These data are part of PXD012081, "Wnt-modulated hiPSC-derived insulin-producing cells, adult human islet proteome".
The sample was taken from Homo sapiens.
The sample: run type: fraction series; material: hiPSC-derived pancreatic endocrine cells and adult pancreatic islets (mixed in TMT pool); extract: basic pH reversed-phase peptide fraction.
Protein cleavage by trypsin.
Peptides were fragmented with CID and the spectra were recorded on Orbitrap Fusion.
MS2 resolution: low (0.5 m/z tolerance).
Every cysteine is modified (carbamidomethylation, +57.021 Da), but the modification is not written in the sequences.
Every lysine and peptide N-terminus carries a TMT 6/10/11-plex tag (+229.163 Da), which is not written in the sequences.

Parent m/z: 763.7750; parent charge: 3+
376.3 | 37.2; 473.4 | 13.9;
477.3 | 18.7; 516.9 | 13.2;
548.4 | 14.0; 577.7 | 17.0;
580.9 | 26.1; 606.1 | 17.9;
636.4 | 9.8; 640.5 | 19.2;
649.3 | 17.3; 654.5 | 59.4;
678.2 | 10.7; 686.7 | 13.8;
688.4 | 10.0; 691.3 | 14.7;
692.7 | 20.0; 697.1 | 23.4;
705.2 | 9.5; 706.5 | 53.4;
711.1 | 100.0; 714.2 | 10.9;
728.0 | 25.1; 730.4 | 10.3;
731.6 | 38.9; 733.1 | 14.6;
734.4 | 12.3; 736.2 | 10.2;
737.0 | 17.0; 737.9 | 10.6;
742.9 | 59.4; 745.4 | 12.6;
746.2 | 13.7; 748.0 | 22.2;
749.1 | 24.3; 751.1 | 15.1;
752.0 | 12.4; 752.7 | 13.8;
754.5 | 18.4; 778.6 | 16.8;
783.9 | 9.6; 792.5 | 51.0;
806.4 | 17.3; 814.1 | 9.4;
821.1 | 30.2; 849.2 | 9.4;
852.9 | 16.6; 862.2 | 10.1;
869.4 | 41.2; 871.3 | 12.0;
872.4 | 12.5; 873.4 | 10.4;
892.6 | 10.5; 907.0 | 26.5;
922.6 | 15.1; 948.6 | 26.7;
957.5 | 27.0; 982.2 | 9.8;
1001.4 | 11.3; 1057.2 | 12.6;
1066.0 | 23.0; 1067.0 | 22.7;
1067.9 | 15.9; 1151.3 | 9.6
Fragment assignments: 376.3 y1 +K, 477.3 y2 +T, 548.4 y3 +A, 649.3 y4 +T, 706.5 y5 +G, 869.4 y6 +Y, 742.9 y11(2+), 636.4 b3 +RLH, 806.4 b5 +GL, 516.9 b7(2+) +PE, 580.9 b8(2+) +Q, 654.5 b9(2+) +F, 711.1 b10(2+) +L, 792.5 b11(2+) +Y, 821.1 b12(2+) +G, 907.0 b14(2+) +TA, 957.5 b15(2+) +T, 688.4 y5-H2O
ID: RLHGLPEQFLYGTATK, confident, 99%
Monoisotopic mass: 2288.3047 Da; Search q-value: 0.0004; Protein: DNA topoisomerase 2-beta (TOP2B, Q02880); Position in protein: 697-712; Species: Homo sapiens; Neutral mass: 2288.303 Da